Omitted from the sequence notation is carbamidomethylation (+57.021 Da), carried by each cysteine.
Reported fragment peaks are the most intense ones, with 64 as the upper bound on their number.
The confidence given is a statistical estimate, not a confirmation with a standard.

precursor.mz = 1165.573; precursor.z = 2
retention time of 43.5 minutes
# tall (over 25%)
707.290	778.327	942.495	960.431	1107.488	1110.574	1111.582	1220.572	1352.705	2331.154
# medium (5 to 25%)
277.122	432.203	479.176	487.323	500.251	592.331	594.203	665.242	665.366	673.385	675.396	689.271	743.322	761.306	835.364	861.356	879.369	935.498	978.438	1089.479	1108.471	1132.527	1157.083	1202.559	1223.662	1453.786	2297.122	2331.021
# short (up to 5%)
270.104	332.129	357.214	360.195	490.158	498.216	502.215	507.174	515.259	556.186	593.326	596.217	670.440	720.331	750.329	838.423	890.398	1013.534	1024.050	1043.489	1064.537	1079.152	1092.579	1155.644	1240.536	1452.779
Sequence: DSDFELATVELPAPGDGEIQVK
Confidence in the match: secure, 99%
Close rivals: none
Explained intensity: 65% | Cleavages seen: 12 of 21 | Residues whose order the peaks leave open: D1-S2, D3-E5, P14-D16, G17-E18, I19-K22
Interpreted peaks: 357.214 y3-NH3; 479.176 internal SDFE; 487.323 y4; 594.203 b5; 673.385 y6; 689.271 b6-H2O; 707.290 b6; 750.329 a7; 778.327 b7; 861.356 b8-H2O; 879.369 b8; 942.495 y9; 960.431 b9-H2O; 978.438 b9; 1013.534 y10; 1064.537 y20(2+); 1089.479 b10-H2O; 1092.579 y11-H2O; 1107.488 b10; 1110.574 y11; 1111.582 y11+i; 1157.083 precursor-NH3(2+); 1202.559 b11-H2O; 1220.572 b11; 1223.662 y12; 1352.705 y13

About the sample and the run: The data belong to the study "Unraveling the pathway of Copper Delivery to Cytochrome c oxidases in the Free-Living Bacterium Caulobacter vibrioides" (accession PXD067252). Sample origin: Caulobacter vibrioides NA1000. Conditions of this sample: strain: NA1000; material: whole cells. Protein digestion was performed with trypsin. The instrument was timsTOF Pro.